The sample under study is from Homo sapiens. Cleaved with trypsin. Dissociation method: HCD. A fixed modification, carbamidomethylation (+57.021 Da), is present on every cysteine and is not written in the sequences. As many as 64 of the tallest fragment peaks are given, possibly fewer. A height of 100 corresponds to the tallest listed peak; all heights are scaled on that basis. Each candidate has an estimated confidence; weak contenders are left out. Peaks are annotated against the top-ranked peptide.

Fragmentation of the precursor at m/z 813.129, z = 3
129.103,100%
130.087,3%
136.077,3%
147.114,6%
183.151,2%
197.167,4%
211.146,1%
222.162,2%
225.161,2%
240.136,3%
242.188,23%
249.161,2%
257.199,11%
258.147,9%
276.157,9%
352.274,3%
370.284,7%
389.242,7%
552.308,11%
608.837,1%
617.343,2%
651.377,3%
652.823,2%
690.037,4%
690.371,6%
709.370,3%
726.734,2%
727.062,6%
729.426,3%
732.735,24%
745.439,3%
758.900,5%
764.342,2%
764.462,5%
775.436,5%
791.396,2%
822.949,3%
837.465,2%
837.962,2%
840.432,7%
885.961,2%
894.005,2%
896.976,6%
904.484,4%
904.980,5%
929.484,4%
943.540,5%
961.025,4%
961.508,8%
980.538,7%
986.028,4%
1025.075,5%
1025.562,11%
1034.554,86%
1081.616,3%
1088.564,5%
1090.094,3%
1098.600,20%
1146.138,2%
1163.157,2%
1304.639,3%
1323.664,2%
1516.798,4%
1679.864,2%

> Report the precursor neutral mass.
Using (m/z − 1.00728) × 3, the mass is 2436.365 Da.

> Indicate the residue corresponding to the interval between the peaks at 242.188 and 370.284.
Peak-to-peak difference 128.096; matches lysine (K), residue mass 128.095.

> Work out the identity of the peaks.
y1 +K 147.114 | y2 +E 276.157 | y3 +I 389.242 | y4 +Y 552.308 | y5 +V 651.377 | y6 +L 764.462 | y8 +TD 980.538 | y11 +PMD 1323.664 | y14 2+ +YRK 885.961 | y15 2+ +S 929.484 | y16 2+ +L 986.028 | y17 2+ +P 1034.554 | y17 3+ 690.037 | y18 2+ +K 1098.600 | y18 3+ 732.735 | y19 3+ +K 775.436 | b2 +IK 242.188 | b3 +K 370.284 | b12 2+ 729.426 | b14 2+ +TD 837.465 | b15 2+ +L 894.005 | b16 2+ +V 943.540 | b17 2+ +Y 1025.075 | b18 2+ +I 1081.616 | b19 2+ +E 1146.138 | y1-H2O 129.103 | y1-NH3 130.087 | y2-H2O 258.147 | y18-NH3 2+ 1090.094 | b2-NH3 225.161 | b3-H2O 352.274 | internal PL-CO 183.151 | internal PL 211.146 | internal KK 257.199 | internal PLSYR 617.343 | internal PLSYRK 745.439 | immonium Y 136.077 | y17 3+ isotope 690.371 | b14 2+ isotope 837.962

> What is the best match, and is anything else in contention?
1. IKKPLSYRKPMDTDLVYIEK | confident